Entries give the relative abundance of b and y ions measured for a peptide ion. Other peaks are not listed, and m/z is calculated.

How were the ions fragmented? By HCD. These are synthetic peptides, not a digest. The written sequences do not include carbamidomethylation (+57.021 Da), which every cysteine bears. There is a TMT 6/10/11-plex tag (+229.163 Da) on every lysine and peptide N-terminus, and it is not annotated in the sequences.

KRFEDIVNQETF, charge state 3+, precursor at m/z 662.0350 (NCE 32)
166.086 23 y1
267.134 24 y2
372.268 1 b2++
510.324 3 b4++
567.837 56 b5++
624.379 32 b6++
673.913 54 b7++
730.935 100 b8++
794.964 72 b9++
859.486 93 b10++
910.009 13 b11++
1134.667 2 b5
1460.863 3 b8

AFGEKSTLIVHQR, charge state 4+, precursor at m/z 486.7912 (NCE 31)
175.119 16 y1
220.622 23 y3++
270.156 12 y4++
301.207 2 b1
303.178 18 y2
326.698 9 y5++
383.240 2 y6++
440.236 82 y3
448.276 7 b2
477.280 2 y8++
480.623 2 y10+++
496.302 28 b5++
505.297 7 b3
539.305 60 y4
539.818 14 b6++
590.342 63 b7++
590.682 2 b12+++
634.340 4 b4
646.884 100 b8++
652.389 42 y5
703.426 35 b9++
752.961 14 b10++
765.473 9 y6
866.521 2 y7

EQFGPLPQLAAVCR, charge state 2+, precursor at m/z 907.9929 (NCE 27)
175.119 45 y1
335.150 18 y2
359.213 95 b1
434.218 18 y3
457.747 4 y8++
487.271 89 b2
505.255 20 y4
576.292 14 y5
634.340 75 b3
689.376 9 y6
691.361 56 b4
728.890 4 y13++
788.414 6 b5
817.435 3 y7
901.498 100 b6
914.488 77 y8
1124.625 27 y10
1126.609 16 b8
1181.646 46 y11
1239.693 7 b9
1310.731 8 b10
1328.714 21 y12
1381.768 7 b11
1456.773 12 y13
1480.836 6 b12

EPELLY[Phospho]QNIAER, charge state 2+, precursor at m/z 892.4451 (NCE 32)
175.119 22 y1
304.162 6 y2
359.213 100 b1
375.199 11 y3
456.266 2 b2
488.283 4 y4
585.308 15 b3
602.326 4 y5
698.392 8 b4
713.342 8 y11++
730.384 3 y6
811.476 11 b5
973.414 6 y7
1054.506 4 b6
1086.498 6 y8
1182.565 3 b7
1199.582 7 y9
1296.607 4 b8
1409.692 3 b9
1425.677 32 y11
1480.729 2 b10
1609.771 4 b11

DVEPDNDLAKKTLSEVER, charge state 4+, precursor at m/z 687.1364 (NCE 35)
175.119 75 y1
345.197 42 b1
403.230 17 y3
444.266 25 b2
573.308 83 b3
578.029 100 y11+++
595.851 8 y8++
619.305 8 y5
654.386 67 y13+++
725.079 33 y15+++
732.389 8 y6
781.772 25 b15+++
785.388 42 b5
801.116 8 y17+++
809.998 17 y10++
833.436 8 y7
857.809 25 b17+++
866.540 8 y11++
1014.458 33 b7
1087.115 17 y15++

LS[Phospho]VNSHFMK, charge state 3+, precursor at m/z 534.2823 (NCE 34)
343.254 6 b1
376.276 43 y1
396.225 25 y4++
439.741 8 y5++
474.231 17 b6++
496.763 4 y6++
507.316 97 y2
510.253 2 b2
546.297 3 y7++
547.765 4 b7++
654.385 100 y3
791.444 4 y4
810.396 4 b5

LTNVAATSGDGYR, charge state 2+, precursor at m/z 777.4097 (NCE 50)
175.119 100 y1
338.182 9 y2
343.254 52 b1
378.170 16 y7++
395.204 100 y3
444.302 38 b2
510.231 2 y4
558.345 82 b3
567.252 3 y5
654.284 3 y6
657.413 33 b4
728.450 17 b5
799.488 4 b6
826.369 2 y8
897.406 2 y9

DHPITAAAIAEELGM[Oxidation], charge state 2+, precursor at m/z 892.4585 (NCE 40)
166.053 21 y1
223.075 31 y2
336.159 7 y3
345.197 22 b1
468.261 100 b7++
482.256 54 b2
503.780 58 b8++
560.322 4 b9++
579.309 7 b3
595.840 1 b10++
692.393 14 b4
793.441 5 b5
864.478 9 b6
935.515 14 b7
1006.552 16 b8
1119.636 3 b9
1190.673 1 b10

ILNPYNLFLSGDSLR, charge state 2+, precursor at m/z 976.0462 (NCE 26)
175.119 16 y1
288.203 3 y2
343.254 66 b1
375.235 72 y3
456.338 60 b2
490.262 3 y4
547.283 4 y5
570.381 100 b3
634.315 11 y6
691.359 4 y12++
747.400 9 y7
830.497 8 b5
894.468 13 y8
944.540 17 b6
1007.552 7 y9
1057.624 15 b7
1121.595 8 y10
1204.693 12 b8
1284.658 5 y11
1317.777 12 b9
1381.711 66 y12
1404.809 4 b10
1495.754 36 y13
1576.857 33 b12
1608.838 40 y14
1776.973 6 b14

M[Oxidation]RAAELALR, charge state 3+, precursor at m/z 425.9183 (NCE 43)
175.119 100 y1
267.157 1 b2++
288.203 14 y2
359.240 36 y3
372.224 1 y7++
377.206 1 b1
402.715 5 b5++
450.275 13 y8++
472.324 34 y4
601.367 14 y5
672.404 11 y6
743.441 12 y7